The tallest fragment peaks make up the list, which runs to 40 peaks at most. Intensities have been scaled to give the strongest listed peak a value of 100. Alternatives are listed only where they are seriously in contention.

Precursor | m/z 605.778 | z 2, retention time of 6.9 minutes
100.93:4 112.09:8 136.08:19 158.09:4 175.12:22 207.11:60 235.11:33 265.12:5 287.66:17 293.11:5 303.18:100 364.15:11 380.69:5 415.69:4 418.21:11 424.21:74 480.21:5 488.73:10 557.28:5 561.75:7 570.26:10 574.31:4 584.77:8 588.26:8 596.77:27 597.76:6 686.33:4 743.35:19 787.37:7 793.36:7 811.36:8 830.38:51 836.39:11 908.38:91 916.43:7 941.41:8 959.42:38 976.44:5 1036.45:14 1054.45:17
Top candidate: AYESGERDAGR
Reliability: 99%
Modified residues: none | Elemental formula: C48H75N17O20 | Calculated mass: 1209.5374 Da | Bonds covered: 8 of 10 | Protein: Pantothenate synthetase (panC, A0A1M6DZG7) | Location: 212-222 | Precursor neutral mass: 1209.541 Da | Order taken from the database: G5-E6, A9-G10
Fragment assignments:
immonium R-17: 112.09
immonium Y: 136.08
y1-17: 158.09
y1: 175.12
a2: 207.11
b2: 235.11
internal YE-28: 265.12
y5^2: 287.66
internal YE: 293.11
y3: 303.18
b3: 364.15
y7^2: 380.69
y8-17^2: 415.69
y4: 418.21
y8^2: 424.21
y9-17^2: 480.21
y9^2: 488.73
y5-17: 557.28
y10-17^2: 561.75
y10^2: 570.26
y5: 574.31
parent-18^2: 596.77
y6-17: 686.33
y7-17: 743.35
b7: 793.36
y8-17: 830.38
b8: 908.38
y9-17: 959.42
y9: 976.44
b10: 1036.45

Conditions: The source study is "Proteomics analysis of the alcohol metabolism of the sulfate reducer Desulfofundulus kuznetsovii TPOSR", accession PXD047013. Organism: Desulfofundulus sp. TPOSR. Conditions of this sample: strain: TPOSR (DSM 110707); genome: GCF_011393055.1; material: cells; treatment: lactate (20 mM) as electron donor; time: mid-exponential phase. Proteins were cut into peptides with trypsin. Peptides were fragmented with HCD and the spectra were recorded on Orbitrap Exploris 480.